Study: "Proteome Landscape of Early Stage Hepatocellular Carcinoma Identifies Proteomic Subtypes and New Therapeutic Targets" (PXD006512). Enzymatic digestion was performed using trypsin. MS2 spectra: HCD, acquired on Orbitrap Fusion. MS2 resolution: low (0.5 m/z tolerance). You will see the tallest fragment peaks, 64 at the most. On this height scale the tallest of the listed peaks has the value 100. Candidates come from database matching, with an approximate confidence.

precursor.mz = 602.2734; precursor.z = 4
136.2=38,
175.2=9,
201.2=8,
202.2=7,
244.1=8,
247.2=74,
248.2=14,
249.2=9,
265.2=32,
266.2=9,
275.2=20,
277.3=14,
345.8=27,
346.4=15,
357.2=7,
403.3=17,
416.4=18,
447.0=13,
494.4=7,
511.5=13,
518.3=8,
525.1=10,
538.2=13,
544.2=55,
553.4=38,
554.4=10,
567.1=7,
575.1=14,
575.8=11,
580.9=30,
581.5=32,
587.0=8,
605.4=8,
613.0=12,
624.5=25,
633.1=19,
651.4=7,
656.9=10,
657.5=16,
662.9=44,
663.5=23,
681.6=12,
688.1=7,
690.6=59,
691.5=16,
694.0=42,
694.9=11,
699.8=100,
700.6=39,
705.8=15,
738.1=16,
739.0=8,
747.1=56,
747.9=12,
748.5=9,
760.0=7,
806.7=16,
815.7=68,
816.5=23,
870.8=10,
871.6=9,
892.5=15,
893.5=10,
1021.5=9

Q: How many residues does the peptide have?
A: It has 19 residues.

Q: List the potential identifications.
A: EYQDLQHLDNEESDHHQLR
Probability correct: 99%

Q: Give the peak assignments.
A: y(1) +R 175.2 | y(3) +QL 416.4 | y(4) +H 553.4 | y(4)^2 277.3 | y(5)^2 +H 345.8 | y(7) +SD 892.5 | y(7)^2 447.0 | y(8) +E 1021.5 | y(8)^2 511.5 | y(9)^2 +E 575.8 | y(10)^2 +N 633.1 | y(12)^2 +LD 747.1 | y(13)^2 +H 815.7 | y(13)^3 544.2 | y(14)^3 +Q 587.0 | y(16)^3 +DL 662.9 | y(18)^3 +YQ 760.0 | y(9)-H2O^2 567.1 | y(12)-H2O^2 738.1 | b(2)-H2O 275.2 | b(4)-H2O 518.3 | a(2) 265.2 | b(3)-H2O or y(6)^2 403.3 | y(5) or y(11)^2 690.6 | Imm-Y 136.2 | y(4) 13C 554.4 | y(7) 13C 893.5

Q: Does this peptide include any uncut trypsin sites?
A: No site was missed.